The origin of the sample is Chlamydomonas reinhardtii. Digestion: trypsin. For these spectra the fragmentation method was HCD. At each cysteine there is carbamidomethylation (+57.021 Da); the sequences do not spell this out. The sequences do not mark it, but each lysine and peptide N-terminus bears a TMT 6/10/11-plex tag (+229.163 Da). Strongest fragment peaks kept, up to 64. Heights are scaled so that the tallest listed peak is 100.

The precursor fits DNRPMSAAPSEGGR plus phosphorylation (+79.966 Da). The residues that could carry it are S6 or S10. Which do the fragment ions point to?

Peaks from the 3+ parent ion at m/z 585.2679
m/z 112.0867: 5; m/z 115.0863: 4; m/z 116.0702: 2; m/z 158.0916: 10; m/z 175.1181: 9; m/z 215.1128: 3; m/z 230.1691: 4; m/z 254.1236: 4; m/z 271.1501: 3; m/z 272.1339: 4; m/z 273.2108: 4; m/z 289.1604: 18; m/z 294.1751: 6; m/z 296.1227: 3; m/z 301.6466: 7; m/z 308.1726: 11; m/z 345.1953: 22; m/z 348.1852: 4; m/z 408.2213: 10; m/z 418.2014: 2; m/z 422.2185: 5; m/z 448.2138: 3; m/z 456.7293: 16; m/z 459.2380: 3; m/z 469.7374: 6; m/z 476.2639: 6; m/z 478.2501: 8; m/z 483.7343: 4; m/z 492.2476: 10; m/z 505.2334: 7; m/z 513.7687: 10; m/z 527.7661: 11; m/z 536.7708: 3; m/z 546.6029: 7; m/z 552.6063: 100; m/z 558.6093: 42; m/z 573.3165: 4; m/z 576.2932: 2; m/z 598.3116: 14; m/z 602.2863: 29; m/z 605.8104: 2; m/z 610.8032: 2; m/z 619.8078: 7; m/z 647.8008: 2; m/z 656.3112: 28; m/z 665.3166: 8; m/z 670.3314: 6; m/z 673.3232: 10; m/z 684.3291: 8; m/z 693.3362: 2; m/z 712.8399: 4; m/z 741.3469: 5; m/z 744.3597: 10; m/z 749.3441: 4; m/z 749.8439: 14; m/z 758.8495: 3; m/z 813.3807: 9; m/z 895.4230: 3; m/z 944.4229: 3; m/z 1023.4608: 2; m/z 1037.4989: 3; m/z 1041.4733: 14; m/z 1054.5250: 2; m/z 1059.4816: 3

Answer: S6 (DNRPMS[Phospho]AAPSEGGR). There is a fit between y6 at 602.2863, y7 at 673.3232 and y8 at 744.3597 and S6, and none between y6 at 602.2863, y7 at 673.3232 and y8 at 744.3597 and S10.

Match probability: 99%
Annotated peaks: immonium R-17 (112.0867), y1-17 (158.0916), y1 (175.1181), y2-17 (215.1128), cleaved tag (230.1691), y3-18 (271.1501), y3-17 (272.1339), y3 (289.1604), y6^2+ (301.6466), b3^2+ (308.1726), b1 (345.1953), b4-17^2+ (348.1852), y4 (418.2014), b5^2+ (422.2185), b6-98^2+ (456.7293), b2 (459.2380), b7-98^2+ (492.2476), y5 (505.2334), b8-98^2+ (527.7661), parent-98^3+ (552.6063), b9-98^2+ (576.2932), b3-17 (598.3116), y6 (602.2863), b10-98^2+ (619.8078), y13-98^2+ (656.3112), y7 (673.3232), b11-98^2+ (684.3291), b12-98^2+ (712.8399), b13-98^2+ (741.3469), y8 (744.3597), y9-98 (813.3807), y10-98 (944.4229), y11-98 (1041.4733), b8-98 (1054.5250)